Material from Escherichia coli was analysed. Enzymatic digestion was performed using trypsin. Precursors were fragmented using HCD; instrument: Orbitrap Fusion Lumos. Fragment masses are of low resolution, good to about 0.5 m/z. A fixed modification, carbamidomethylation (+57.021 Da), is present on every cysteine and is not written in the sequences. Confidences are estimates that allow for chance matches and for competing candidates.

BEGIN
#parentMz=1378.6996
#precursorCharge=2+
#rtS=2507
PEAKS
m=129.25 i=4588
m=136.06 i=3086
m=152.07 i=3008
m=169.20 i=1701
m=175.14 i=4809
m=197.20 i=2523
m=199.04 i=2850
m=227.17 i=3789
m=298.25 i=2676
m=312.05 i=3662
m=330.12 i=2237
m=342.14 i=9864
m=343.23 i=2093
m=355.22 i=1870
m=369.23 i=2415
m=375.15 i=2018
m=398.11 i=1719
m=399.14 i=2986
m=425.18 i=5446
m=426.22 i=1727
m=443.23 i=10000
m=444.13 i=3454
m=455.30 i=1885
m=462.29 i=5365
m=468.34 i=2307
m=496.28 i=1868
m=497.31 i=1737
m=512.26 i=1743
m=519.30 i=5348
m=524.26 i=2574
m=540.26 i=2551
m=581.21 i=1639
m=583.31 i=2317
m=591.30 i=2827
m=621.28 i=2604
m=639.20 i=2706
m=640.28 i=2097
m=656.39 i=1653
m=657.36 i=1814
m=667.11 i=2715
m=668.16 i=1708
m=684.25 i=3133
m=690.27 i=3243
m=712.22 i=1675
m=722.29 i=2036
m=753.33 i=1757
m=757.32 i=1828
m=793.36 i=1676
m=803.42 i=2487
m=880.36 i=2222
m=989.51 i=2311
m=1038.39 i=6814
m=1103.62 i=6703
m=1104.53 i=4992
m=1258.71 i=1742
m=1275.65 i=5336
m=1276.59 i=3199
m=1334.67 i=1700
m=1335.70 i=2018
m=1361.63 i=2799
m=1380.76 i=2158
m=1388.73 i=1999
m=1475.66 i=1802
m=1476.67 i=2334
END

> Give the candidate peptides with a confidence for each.
KLPEDTPVTAQTSIGDNGEIVESTVR
Match probability: 99%

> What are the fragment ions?
175.14 is y1+ | 375.15 is y3+ | 462.29 is y4+ | 591.30 is y5+ | 690.27 is y6+ | 803.42 is y7+ | 989.51 is y9+ | 1103.62 is y10+ | 1275.65 is y12+ | 1388.73 is y13+ | 1475.66 is y14+ | 468.34 is b4+ | 583.31 is b5+ | 684.25 is b6+ | 880.36 is b8+ | 656.39 is a6+ | 753.33 is a7+ | 1104.53 is y10+ 13C | 1276.59 is y12+ 13C

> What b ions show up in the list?
b4, b5, b6 and b8.

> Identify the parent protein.
Glucans biosynthesis protein G (mdoG, P67556), residues 438 to 463.

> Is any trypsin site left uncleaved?
After K1; 1 in total.

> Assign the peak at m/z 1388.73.
m/z 1388.73 is labelled y13+, which refers to the last 13 residues (IGDNGEIVESTVR), charge 1+.